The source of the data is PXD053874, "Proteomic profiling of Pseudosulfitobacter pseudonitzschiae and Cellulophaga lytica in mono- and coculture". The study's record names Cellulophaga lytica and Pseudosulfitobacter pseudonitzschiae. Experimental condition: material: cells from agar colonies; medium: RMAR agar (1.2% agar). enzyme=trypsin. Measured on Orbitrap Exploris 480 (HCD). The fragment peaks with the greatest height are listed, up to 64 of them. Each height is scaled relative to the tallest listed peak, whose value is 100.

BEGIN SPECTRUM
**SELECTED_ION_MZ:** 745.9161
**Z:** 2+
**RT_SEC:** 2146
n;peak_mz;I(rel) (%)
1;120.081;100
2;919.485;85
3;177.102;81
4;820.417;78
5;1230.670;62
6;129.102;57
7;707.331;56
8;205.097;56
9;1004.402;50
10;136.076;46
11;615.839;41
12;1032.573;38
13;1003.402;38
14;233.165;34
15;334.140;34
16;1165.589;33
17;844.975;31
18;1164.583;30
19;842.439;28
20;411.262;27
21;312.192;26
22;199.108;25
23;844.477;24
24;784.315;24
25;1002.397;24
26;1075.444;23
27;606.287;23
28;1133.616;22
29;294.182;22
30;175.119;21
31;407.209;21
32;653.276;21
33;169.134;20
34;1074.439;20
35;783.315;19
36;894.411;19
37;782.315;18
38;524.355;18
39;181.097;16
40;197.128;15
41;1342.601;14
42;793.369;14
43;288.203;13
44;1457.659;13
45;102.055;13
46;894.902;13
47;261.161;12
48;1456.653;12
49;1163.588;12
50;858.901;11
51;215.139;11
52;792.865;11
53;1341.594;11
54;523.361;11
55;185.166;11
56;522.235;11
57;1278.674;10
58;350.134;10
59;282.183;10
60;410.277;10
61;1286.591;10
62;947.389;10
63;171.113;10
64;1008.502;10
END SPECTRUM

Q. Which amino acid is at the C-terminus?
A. Arginine [R].

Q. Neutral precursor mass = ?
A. In daltons, 1489.818, from (m/z − 1.00728) × 2.

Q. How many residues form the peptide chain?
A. 13 residues long.

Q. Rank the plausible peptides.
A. FLPTIVLTTSENR
Confidence: high
Other contenders: none close

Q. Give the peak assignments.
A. 102.055 (immonium E), 120.081 (immonium F), 175.119 (y1+), 233.165 (a2+), 261.161 (b2+), 294.182 (int LPT-H2O), 312.192 (int LPT), 411.262 (int PTIV), 606.287 (y5+), 615.839 (y11++), 707.331 (y6+), 820.417 (y7+), 919.485 (y8+), 1032.573 (y9+), 1133.616 (y10+), 1230.670 (y11+)
Probable co-eluting peptide: GFEIAMKNGPLAGYEMDTMR [z=3] - 205.097 (b2+), 334.140 (b3+), 407.209 (y3+), 522.235 (y4+), 653.276 (y5+), 782.315 (y6+), 1002.397 (y8+)